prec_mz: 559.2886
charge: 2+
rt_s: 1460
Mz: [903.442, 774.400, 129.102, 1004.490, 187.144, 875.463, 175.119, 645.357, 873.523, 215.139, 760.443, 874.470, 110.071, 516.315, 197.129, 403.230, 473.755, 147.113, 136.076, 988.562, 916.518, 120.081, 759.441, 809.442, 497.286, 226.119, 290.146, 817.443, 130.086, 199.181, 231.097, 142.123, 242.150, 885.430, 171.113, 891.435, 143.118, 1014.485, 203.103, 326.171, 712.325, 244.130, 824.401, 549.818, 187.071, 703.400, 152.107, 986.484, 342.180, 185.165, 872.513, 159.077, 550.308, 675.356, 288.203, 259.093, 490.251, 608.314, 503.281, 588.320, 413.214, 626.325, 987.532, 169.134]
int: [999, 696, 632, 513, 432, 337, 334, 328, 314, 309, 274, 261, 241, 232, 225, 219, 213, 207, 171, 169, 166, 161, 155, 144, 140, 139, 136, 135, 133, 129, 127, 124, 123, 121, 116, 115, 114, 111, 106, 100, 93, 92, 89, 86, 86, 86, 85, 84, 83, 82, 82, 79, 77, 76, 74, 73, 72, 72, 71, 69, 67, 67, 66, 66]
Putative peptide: LTEEELIDR (very high, 99%)
Modifications: none
Elemental formula: C47H80N12O19
Calculated monoisotopic mass: 1116.5663 Da
Explained intensity: 43%
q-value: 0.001
Observed mass: 1116.563 Da
Residues whose order the peaks leave open: none
Identified fragments: 903.44 [y7], 774.40 [y6], 1004.49 [y8], 187.14 [a2], 175.12 [y1], 645.36 [y5], 215.14 [b2], 516.32 [y4], 197.13 [b2-H2O], 403.23 [y3], 290.15 [y2], 231.10 [internal TE], 885.43 [y7-H2O], 203.10 [internal TE-CO], 326.17 [b3-H2O], 986.48 [y8-H2O], 259.09 [internal EE]

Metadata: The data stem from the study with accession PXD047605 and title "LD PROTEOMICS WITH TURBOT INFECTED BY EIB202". Organism of origin: Scophthalmus maximus. Conditions of this sample: material: liver lipid droplets; time: 48 hours post-injection; treatment: PBS injection (control). Proteins were subjected to digestion with trypsin. The instrument was Q Exactive HF, and the fragmentation method was HCD.